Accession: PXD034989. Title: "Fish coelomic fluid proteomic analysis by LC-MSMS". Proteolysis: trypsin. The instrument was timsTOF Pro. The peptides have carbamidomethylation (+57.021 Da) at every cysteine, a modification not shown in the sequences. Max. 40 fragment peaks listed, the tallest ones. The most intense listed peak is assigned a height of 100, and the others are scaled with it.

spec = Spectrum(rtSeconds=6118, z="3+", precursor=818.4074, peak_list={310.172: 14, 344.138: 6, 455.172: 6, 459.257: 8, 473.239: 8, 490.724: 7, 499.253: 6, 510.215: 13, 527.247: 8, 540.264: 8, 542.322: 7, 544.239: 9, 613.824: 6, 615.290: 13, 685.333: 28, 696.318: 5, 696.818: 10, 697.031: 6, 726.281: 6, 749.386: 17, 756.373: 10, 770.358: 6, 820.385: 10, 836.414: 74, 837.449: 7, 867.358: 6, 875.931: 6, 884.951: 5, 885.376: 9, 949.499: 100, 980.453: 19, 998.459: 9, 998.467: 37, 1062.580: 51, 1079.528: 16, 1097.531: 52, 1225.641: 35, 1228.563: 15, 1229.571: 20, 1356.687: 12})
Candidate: LVEDLDPDTVMYLISYIYYK (0.99)
Intensity explained: 76%
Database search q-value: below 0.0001
Protein match: Thyroxine-binding globulin (LOC116057271, A0A8D0AQL3)
Residues: 209-228
Order not fixed by the main ion series: L1-D6, P7-T9, Y16-I17, Y19-K20
Annotated peaks:
y2: 310.172
y3: 473.239
internal SYIY: 527.247
internal PDTVM: 544.239
b6: 685.333
y5: 749.386
y6: 836.414
y14-H2O++: 875.931
y14++: 884.951
y7: 949.499
b9-H2O: 980.453
b9: 998.467
y8: 1062.580
b10-H2O: 1079.528
b10: 1097.531
y9: 1225.641
b11: 1228.563
b11 M+1: 1229.571
y10: 1356.687